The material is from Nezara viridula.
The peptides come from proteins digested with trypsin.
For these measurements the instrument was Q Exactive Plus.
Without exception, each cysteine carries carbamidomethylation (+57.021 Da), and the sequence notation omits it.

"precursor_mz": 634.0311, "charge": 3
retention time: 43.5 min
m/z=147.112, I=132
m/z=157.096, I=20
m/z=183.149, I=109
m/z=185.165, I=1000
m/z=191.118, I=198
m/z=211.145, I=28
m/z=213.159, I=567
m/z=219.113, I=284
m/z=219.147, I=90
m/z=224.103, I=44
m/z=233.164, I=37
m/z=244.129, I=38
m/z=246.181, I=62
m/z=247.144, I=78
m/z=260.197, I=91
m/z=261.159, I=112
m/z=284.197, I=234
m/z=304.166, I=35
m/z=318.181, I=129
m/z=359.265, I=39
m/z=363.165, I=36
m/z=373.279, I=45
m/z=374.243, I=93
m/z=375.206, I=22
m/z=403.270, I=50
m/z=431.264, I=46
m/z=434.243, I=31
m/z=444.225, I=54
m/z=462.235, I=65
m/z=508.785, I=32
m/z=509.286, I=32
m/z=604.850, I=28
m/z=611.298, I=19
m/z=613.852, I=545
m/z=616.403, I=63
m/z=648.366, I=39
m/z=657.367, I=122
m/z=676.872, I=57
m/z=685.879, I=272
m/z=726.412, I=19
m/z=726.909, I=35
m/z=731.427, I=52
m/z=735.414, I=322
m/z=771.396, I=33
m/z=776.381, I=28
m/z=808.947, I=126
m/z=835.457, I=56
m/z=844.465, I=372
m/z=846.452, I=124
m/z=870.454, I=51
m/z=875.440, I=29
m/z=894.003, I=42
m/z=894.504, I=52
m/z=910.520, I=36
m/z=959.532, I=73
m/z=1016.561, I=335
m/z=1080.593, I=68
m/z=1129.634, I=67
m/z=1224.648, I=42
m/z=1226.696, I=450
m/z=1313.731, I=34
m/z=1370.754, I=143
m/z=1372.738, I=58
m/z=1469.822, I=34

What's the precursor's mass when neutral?
The calculation (m/z − 1.00728) × 3 returns 1899.071 Da.

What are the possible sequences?
IVAFVGSPIGLDDKELVK, 99%

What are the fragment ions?
* 147.112 = y1
* 157.096 = int. VG
* 183.149 = int. PI-28
* 185.165 = a2
* 191.118 = int. AF-28
* 211.145 = int. PI
* 213.159 = b2
* 219.113 = int. AF
* 219.147 = int. FV-28
* 244.129 = int. DK
* 246.181 = y2
* 247.144 = int. FV
* 284.197 = b3
* 304.166 = int. FVG
* 318.181 = int. VAF
* 359.265 = y3
* 403.270 = a4
* 431.264 = b4
* 508.785 = y9^2
* 509.286 = y9^2 13C
* 604.850 = y11-18^2
* 613.852 = y11^2
* 616.403 = y5
* 648.366 = y12-18^2
* 657.367 = y12^2
* 676.872 = y13-18^2
* 685.879 = y13^2
* 726.412 = y14-18^2
* 731.427 = y6
* 735.414 = y14^2
* 808.947 = y15^2
* 835.457 = y16-18^2
* 844.465 = y16^2
* 846.452 = y7
* 894.003 = y17^2
* 894.504 = y17^2 13C
* 959.532 = y8
* 1016.561 = y9
* 1129.634 = y10
* 1226.696 = y11
* 1313.731 = y12
* 1370.754 = y13
* 1469.822 = y14

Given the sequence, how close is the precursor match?
The error is -0.1 ppm, given a calculated m/z of 634.0312.

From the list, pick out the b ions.
b2, b3 and b4.

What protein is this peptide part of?
26S proteasome non-ATPase regulatory subunit 4 (NEZAVI_LOCUS937, A0A9P0E8W6), residues 108 to 125.